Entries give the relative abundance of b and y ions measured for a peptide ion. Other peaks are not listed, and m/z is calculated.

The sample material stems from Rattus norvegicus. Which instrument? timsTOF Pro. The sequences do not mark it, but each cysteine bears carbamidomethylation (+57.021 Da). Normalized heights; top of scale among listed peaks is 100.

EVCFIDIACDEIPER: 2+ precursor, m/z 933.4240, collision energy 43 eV
{389.1489, 63} [b3], {401.2143, 73} [y3], {514.2984, 40} [y4], {536.2173, 62} [b4], {643.3409, 62} [y5],
{649.3014, 88} [b5], {758.3679, 90} [y6], {764.3284, 53} [b6], {877.4124, 100} [b7], {918.3986, 41} [y7],
{948.4495, 42} [b8], {989.4357, 73} [y8], {1102.5198, 92} [y9], {1217.5466, 58} [y10], {1223.5071, 9} [b10],
{1330.6307, 38} [y11], {1352.5497, 36} [b11], {1477.6991, 15} [y12]

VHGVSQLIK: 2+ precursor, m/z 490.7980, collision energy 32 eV
{237.1346, 100} [b2], {260.1969, 43} [y2], {294.1561, 59} [b3], {373.2809, 67} [y3], {393.2245, 40} [b4],
{480.2565, 52} [b5], {588.3715, 19} [y5], {608.3151, 66} [b6], {687.4399, 35} [y6], {721.3992, 66} [b7],
{744.4614, 77} [y7], {834.4832, 7} [b8], {881.5203, 29} [y8]

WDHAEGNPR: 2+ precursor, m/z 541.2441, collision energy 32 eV
{272.1717, 8} [y2], {302.1135, 12} [b2], {386.2146, 5} [y3], {439.1725, 20} [b3], {443.2361, 35} [y4],
{510.2096, 22} [b4], {572.2787, 62} [y5], {639.2521, 8} [b5], {643.3158, 100} [y6], {696.2736, 7} [b6],
{780.3748, 29} [y7], {810.3165, 11} [b7], {895.4017, 20} [y8], {907.3693, 4} [b8]

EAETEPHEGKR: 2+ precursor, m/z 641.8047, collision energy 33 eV
{360.2354, 69} [y3], {489.2780, 100} [y4], {560.2198, 62} [b5], {626.3369, 86} [y5], {723.3896, 98} [y6],
{794.3315, 13} [b7], {852.4323, 57} [y7], {923.3741, 40} [b8], {953.4799, 39} [y8], {1082.5225, 77} [y9],
{1108.4906, 41} [b10]

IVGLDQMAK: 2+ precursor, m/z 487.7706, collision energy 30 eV
{213.1598, 12} [b2], {218.1499, 16} [y2], {349.1904, 19} [y3], {477.2490, 9} [y4], {498.2922, 10} [b5],
{592.2759, 41} [y5], {626.3508, 7} [b6], {705.3600, 10} [y6], {762.3815, 100} [y7], {828.4284, 14} [b8],
{861.4499, 38} [y8]

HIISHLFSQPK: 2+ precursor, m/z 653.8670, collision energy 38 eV
{364.2343, 92} [b3], {451.2664, 59} [b4], {719.4086, 100} [y6], {856.4676, 59} [y7], {943.4996, 52} [y8],
{1056.5836, 98} [y9]

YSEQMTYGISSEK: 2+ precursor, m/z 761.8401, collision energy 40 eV
{276.1554, 43} [y2], {450.2195, 64} [y4], {508.2038, 42} [b4], {563.3035, 24} [y5], {620.3250, 59} [y6],
{740.2920, 31} [b6], {783.3883, 37} [y7], {884.4360, 100} [y8], {1015.4765, 42} [y9], {1143.5350, 23} [y10],
{1359.6096, 47} [y12]

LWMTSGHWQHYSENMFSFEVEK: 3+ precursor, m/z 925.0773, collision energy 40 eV
{300.1707, 59} [b2], {431.2112, 86} [b3], {714.3193, 74} [b11^2+], {738.3668, 46} [y6], {757.8353, 88} [b12^2+],
{879.3781, 92} [b14^2+], {885.4352, 62} [y7], {944.8983, 61} [b15^2+], {1121.4866, 78} [y18^2+], {1130.5187, 38} [y9],
{1172.0104, 100} [y19^2+], {1237.5306, 57} [y20^2+], {1259.5613, 35} [y10]

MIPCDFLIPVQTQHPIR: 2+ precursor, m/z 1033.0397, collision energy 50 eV
{385.2558, 29} [y3], {502.2152, 17} [b4], {522.3147, 28} [y4], {617.2422, 23} [b5], {650.3733, 34} [y5],
{751.4210, 9} [y6], {764.3106, 43} [b6], {877.3947, 35} [b7], {879.4796, 29} [y7], {978.5479, 24} [y8],
{990.4787, 40} [b8], {1075.6007, 100} [y9], {1186.5999, 15} [b10], {1188.6848, 30} [y10], {1301.7688, 16} [y11],
{1448.8373, 14} [y12]

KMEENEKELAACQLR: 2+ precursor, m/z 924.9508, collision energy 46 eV
{389.1853, 86} [b3], {518.2279, 70} [b4], {576.2922, 72} [y4], {718.3665, 52} [y6], {831.4506, 87} [y7],
{960.4931, 57} [y8], {1088.5881, 28} [y9], {1131.5350, 75} [b9], {1202.5721, 96} [b10], {1217.6307, 100} [y10]

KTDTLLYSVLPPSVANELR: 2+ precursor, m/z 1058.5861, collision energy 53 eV
{672.3926, 41} [b6], {835.4560, 88} [b7], {922.4880, 26} [b8], {982.5316, 100} [y9], {1021.5565, 11} [b9],
{1095.6157, 76} [y10]